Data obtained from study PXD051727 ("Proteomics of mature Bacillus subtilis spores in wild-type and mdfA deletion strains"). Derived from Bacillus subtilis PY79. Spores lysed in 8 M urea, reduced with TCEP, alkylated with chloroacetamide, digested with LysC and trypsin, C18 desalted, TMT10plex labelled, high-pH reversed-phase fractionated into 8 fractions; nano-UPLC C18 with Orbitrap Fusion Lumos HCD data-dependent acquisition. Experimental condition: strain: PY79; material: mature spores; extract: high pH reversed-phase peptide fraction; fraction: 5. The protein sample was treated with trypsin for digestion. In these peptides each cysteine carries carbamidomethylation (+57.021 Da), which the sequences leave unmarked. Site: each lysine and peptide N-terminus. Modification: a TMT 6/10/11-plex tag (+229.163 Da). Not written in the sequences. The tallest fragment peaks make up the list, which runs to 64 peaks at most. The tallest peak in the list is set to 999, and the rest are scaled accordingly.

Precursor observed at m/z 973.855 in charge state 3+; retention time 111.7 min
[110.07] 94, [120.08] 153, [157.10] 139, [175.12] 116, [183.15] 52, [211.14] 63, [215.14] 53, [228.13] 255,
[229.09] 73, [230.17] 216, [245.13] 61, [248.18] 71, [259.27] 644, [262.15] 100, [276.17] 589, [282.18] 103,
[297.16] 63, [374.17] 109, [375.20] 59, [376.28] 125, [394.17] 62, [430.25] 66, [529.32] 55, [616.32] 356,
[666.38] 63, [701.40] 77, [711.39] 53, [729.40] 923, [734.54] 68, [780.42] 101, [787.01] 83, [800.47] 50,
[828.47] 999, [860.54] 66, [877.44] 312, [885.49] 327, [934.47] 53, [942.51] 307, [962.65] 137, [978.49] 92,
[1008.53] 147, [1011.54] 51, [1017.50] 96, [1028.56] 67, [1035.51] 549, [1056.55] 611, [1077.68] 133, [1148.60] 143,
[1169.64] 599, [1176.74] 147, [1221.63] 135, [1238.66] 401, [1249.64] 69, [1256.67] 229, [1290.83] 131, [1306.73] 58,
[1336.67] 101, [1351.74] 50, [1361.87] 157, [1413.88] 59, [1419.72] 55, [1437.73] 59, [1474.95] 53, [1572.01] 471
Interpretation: AEGELVGGNLSLLTSTLGTPFEIDTR (0.99)
Theoretical neutral mass: 2918.5440 Da
Intensity explained: 70%
Cleavages seen: 18 of 25
Species: Bacillus subtilis
Peaks accounted for: 120.08 imm F, 157.10 int. VG, 175.12 y(1), 215.14 int. LT, 228.13 int. NL, 229.09 int. GGN, 230.17 intact tag, 245.13 int. PF, 276.17 y(2), 374.17 y(3)-NH3, 430.25 b(2), 616.32 b(4), 701.40 a(5), 711.39 b(5)-H2O, 729.40 b(5), 800.47 a(6), 828.47 b(6), 877.44 y(7), 885.49 b(7), 942.51 b(8), 978.49 y(8), 1017.50 y(9)-H2O, 1028.56 a(9), 1035.51 y(9), 1056.55 b(9), 1148.60 y(10), 1169.64 b(10), 1238.66 b(11)-H2O, 1249.64 y(11), 1256.67 b(11), 1336.67 y(12), 1351.74 b(12)-H2O, 1419.72 y(13)-H2O, 1437.73 y(13)